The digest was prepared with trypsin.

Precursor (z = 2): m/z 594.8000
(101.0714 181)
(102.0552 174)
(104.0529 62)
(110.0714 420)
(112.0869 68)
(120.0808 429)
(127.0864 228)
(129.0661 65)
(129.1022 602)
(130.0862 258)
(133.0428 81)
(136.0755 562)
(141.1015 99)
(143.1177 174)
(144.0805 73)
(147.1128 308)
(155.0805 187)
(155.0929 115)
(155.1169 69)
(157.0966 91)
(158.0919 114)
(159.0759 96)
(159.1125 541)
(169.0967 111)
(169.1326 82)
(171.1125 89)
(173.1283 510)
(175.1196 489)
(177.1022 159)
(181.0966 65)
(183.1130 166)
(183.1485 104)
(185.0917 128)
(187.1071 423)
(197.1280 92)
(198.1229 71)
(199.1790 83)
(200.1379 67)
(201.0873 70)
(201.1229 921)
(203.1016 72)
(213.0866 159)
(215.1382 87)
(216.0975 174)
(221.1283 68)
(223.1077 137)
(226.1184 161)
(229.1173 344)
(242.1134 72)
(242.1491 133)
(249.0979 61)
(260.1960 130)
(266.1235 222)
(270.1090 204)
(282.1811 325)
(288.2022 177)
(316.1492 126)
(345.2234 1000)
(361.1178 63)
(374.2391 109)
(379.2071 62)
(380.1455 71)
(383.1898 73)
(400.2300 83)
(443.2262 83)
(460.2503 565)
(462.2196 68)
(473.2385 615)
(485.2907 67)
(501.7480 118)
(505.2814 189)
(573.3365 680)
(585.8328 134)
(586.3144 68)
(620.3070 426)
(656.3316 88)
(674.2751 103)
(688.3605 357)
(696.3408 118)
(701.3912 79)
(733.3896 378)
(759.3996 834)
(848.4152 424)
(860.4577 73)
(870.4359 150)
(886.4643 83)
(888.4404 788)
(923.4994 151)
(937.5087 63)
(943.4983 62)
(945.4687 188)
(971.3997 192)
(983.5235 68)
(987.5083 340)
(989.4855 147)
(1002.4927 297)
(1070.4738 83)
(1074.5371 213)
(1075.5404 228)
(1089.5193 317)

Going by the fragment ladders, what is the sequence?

With a charge of 2+, the precursor at m/z 594.8000 amounts to 1187.585 Da as a neutral molecule.

Reading from the C-terminal end, the y series starts at water plus a proton (19.018):
y1 147.1128: +128.0950 = K
y2 260.1960: +113.0832 = L/I
y3 374.2391: +114.0431 = N
y4 505.2814: +131.0423 = M
y5 620.3070: +115.0256 = D
y6 733.3896: +113.0826 = L/I
y7 848.4152: +115.0256 = D
y8 945.4687: +97.0535 = P
y9 1002.4927: +57.0240 = G
y10 1089.5193: +87.0266 = S
How far from the last y ion to MH+? 99.07 = V

The matched peptide reads VSGPDLDMNLK and has a calculated mass of 1187.586 Da. The masses do not tell L from I, so that choice is not read from the ladders.

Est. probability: 0.99
Interpreted peaks: 473.2385 y8 2+, 129.1022 y1-H2O, 159.1125 a2, 620.3070 y5, 848.4152 y7, 187.1071 b2, 733.3896 y6, 1089.5193 y10, 147.1128 y1, 1002.4927 y9, 130.0862 y1-NH3, 270.1090 GPD internal, 505.2814 y4, 945.4687 y8, 226.1184 b3-H2O, 260.1960 y2, 501.7480 y9 2+, 169.0967 b2-H2O, 374.2391 y3, 383.1898 GPDL internal, 242.1134 SGP internal, 361.1178 DMN internal, 104.0529 immonium M